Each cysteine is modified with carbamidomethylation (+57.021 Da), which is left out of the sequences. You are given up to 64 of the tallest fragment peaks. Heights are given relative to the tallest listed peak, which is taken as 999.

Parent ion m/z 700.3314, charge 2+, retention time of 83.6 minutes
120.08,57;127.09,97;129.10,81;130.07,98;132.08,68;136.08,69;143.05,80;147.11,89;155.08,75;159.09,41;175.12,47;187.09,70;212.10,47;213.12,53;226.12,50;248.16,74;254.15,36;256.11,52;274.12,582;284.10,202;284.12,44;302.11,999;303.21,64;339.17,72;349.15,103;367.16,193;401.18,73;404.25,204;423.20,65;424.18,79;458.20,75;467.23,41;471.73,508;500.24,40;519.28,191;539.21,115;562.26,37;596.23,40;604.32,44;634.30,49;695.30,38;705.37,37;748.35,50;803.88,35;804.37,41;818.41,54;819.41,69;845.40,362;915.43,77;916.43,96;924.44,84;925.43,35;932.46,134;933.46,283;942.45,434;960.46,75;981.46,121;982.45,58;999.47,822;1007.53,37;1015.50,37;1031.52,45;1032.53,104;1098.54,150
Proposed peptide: DWVGPPNDN[Deamidated]GVTK - confident, 99%
Calculated mass: 1398.6416 Da | Mass error: +4.8 ppm | Measured neutral mass: 1398.648 Da
Peak annotations: {"127.09": "internal GP-CO", "129.10": "y1-H2O", "147.11": "y1", "155.08": "internal GP", "159.09": "immonium W", "212.10": "internal PN", "248.16": "y2", "254.15": "internal VGP", "274.12": "a2", "284.10": "b2-H2O", "302.11": "b2", "401.18": "b3", "404.25": "y4", "423.20": "y8 2+", "424.18": "internal PPND", "458.20": "b4", "471.73": "y9 2+", "500.24": "y10 2+", "519.28": "y5", "539.21": "internal PPNDN[Deamidated]", "596.23": "internal PPNDN[Deamidated]G", "634.30": "y6", "748.35": "y7", "845.40": "y8", "924.44": "y9-H2O", "925.43": "y9-NH3", "942.45": "y9", "981.46": "y10-H2O", "982.45": "y10-NH3", "999.47": "y10", "1098.54": "y11"}

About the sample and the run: Sample: Homo sapiens. Recorded for this sample: material: stimulated saliva; extract: LysC and trypsin digest; method: nano-LC C18 reversed phase, Q Exactive HF, top12 DDA HCD. Dissociation method: HCD.